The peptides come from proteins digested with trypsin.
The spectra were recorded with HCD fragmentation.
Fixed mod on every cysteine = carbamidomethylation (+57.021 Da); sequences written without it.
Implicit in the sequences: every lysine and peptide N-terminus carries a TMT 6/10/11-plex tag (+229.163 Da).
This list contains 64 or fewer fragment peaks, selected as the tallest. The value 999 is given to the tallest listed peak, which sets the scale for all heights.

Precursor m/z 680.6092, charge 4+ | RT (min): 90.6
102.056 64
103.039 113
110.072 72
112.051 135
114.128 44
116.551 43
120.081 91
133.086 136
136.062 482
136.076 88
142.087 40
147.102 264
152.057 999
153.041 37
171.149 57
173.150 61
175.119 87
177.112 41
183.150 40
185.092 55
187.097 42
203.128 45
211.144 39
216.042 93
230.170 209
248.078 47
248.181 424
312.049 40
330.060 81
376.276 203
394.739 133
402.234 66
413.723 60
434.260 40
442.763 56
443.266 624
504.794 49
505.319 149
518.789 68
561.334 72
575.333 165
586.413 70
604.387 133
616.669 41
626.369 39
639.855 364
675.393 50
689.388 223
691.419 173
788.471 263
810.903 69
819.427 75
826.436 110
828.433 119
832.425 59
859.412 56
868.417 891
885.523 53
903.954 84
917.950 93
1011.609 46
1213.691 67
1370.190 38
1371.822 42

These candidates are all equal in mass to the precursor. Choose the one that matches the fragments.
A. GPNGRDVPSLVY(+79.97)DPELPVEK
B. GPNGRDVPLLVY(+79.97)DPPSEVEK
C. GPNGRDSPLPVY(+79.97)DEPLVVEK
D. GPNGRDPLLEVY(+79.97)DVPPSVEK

Candidate D.

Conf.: almost certain
Annotated peaks: {"102.06": "immonium E", "136.08": "immonium Y", "183.15": "int(PL-CO)", "185.09": "int(PS)", "211.14": "int(PL)", "216.04": "immonium Y(ph)", "230.17": "whole tag", "376.28": "y1+", "394.74": "y5++", "413.72": "b6++", "434.26": "y6-H2O++", "443.27": "y6++", "505.32": "y2+", "518.79": "b8++", "575.33": "b9++", "604.39": "y3+", "639.86": "b10++", "689.39": "b11++", "691.42": "y4+", "788.47": "y5+", "810.90": "b12++", "826.44": "b6+", "859.41": "b13-H2O++", "868.42": "b13++", "885.52": "y6+", "917.95": "b14++"}